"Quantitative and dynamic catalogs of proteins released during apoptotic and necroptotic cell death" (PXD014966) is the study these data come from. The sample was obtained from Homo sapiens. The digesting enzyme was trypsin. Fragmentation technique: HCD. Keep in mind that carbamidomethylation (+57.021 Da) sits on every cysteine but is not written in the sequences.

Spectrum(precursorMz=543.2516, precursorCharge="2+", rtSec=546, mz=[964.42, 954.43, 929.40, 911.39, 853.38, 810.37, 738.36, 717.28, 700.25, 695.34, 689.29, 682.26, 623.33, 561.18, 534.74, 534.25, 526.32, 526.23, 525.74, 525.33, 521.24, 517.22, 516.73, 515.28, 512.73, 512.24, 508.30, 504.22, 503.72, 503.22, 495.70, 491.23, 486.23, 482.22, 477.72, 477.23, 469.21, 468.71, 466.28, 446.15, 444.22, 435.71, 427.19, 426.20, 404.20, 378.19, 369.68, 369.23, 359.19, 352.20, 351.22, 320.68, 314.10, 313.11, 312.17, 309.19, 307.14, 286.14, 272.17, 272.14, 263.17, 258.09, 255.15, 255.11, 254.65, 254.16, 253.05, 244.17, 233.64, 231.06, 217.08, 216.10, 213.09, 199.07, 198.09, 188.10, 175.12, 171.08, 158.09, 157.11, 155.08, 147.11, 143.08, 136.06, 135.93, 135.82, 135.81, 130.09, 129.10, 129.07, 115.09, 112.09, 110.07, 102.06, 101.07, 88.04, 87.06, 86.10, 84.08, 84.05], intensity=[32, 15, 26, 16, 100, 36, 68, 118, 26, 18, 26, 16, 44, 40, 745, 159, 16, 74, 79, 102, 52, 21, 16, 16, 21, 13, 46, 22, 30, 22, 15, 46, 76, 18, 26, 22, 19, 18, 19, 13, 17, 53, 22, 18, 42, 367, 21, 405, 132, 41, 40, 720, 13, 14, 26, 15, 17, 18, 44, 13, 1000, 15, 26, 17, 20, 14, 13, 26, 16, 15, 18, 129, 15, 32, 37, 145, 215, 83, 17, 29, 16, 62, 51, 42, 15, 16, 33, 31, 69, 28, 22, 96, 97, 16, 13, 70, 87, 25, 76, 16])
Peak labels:
175.12 y1
272.17 y2
369.23 y3
525.33 y4
263.17 y4^2
320.68 y5^2
378.19 y6^2
435.71 y7^2
486.23 y8^2
216.10 b2
446.15 b4
561.18 b5
717.28 b6
911.39 b8
157.11 y1-18
158.09 y1-17
254.16 y2-18
255.15 y2-17
351.22 y3-18
352.20 y3-17
508.30 y4-17
254.65 y4-17^2
623.33 y5-17
312.17 y5-17^2
738.36 y6-17
369.68 y6-17^2
853.38 y7-17
427.19 y7-17^2
954.43 y8-17
477.23 y8-18^2
477.72 y8-17^2
198.09 b2-18
199.07 b2-17
313.11 b3-18
314.10 b3-17
700.25 b6-17
87.06 a1
188.10 a2
689.29 a6
534.25 parent-18^2
534.74 parent-17^2
217.08 internal TD
231.06 internal DD
272.14 internal DR
88.04 Imm-D
112.09 Imm-R-17
Likeliest peptide: NTDDDRPPR
Match probability: 99%
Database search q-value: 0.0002; Species: Homo sapiens; Neutral mass: 1084.489 Da; Order taken from the database: none